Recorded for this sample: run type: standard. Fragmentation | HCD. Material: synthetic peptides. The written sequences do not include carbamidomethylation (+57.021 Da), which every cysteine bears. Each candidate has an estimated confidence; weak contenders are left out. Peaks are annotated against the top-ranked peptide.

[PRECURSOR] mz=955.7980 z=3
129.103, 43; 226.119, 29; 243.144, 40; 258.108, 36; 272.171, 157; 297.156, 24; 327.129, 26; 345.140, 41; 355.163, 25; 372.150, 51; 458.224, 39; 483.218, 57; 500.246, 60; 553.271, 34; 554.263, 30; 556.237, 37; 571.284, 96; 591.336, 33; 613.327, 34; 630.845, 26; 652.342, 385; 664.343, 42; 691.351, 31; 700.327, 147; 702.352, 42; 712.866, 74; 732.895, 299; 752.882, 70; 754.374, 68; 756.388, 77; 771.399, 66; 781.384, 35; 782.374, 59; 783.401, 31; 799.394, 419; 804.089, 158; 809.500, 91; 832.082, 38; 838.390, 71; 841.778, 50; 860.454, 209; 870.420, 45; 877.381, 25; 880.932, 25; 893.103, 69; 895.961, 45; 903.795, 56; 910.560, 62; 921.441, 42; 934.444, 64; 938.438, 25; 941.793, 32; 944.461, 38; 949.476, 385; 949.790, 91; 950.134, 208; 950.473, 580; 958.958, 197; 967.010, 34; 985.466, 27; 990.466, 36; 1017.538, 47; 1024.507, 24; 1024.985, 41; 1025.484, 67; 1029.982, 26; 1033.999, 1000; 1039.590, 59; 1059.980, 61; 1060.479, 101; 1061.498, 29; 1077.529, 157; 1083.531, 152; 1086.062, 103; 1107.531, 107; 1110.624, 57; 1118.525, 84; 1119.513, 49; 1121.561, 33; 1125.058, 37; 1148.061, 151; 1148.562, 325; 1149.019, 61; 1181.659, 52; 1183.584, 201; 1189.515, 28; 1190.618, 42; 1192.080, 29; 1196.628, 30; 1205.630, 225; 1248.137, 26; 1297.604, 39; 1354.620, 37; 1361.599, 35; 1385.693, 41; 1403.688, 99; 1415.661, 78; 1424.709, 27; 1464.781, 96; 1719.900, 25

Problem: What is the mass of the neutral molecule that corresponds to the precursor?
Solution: The value is 2864.372 Da, the product of (m/z − 1.00728) and 3.

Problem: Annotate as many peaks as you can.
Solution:
1033.999  y21(2+)
799.394  b8
652.342  y6
949.476  y9
1148.562  y23(2+) isotope
1183.584  y24(2+)
958.958  b20(2+)
1077.529  y10
272.171  y2
1083.531  y22(2+)
1148.061  y23(2+)
700.327  b7
1107.531  b23(2+)
571.284  b6
949.790  precursor-H2O(3+)
756.388  y14(2+)
712.866  y13(2+)
838.390  b18(2+)
1025.484  y21-NH3(2+)
771.399  a8
500.246  b5
782.374  b8-NH3
483.218  b5-NH3
372.150  b4
664.343  y12(2+)
921.441  y18(2+)
1190.618  y11
1024.985  y21-H2O(2+)
243.144  internal NK
1297.604  b27(2+)
1354.620  b15
258.108  b3
781.384  y7
553.271  b6-H2O
554.263  b6-NH3
226.119  internal QP
985.466  y20(2+)
297.156  internal QPA
1024.507  b11

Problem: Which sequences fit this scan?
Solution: {"ADANKAEVPGATGGDSPHLQPAEPPGEPR": "near certain"}